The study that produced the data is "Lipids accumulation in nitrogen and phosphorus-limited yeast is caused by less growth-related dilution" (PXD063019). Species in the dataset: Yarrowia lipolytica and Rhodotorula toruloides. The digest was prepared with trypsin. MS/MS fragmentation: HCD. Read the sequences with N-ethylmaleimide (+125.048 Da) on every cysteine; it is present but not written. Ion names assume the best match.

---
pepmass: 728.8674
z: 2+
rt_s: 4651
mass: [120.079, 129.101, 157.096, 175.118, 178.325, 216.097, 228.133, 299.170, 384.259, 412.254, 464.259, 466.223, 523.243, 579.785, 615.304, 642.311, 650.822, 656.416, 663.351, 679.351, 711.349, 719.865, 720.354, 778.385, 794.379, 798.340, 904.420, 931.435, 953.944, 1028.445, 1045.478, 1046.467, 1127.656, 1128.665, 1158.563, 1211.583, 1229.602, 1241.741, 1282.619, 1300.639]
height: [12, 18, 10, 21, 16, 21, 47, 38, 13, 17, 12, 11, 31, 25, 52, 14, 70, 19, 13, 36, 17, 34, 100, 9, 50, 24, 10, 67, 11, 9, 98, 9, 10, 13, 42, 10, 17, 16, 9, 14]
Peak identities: 175.118: y1, 464.259: y4, 679.351: y6, 794.379: y7, 931.435: y8, 466.223: y8²⁺, 1045.478: y9, 523.243: y9²⁺, 1158.563: y10, 579.785: y10²⁺, 1229.602: y11, 615.304: y11²⁺, 1300.639: y12, 650.822: y12²⁺, 157.096: b2, 228.133: b3, 299.170: b4, 412.254: b5, 663.351: b7, 778.385: b8, 1211.583: b12, 1282.619: b13, 1028.445: y9-NH3, 642.311: y12-NH3²⁺, 129.101: a2, 384.259: a5, 719.865: parent-H2O²⁺, 720.354: parent-NH3²⁺, 216.097: internal-SQ, 120.079: Imm-F
Interpretation: GVAALNHDSQFAAR
Match probability: 99%
Mods: none; Calculated monoisotopic mass: 1455.7219 Da; Intensity explained: 86%; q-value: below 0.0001; Cleavage: one end was not made by the enzyme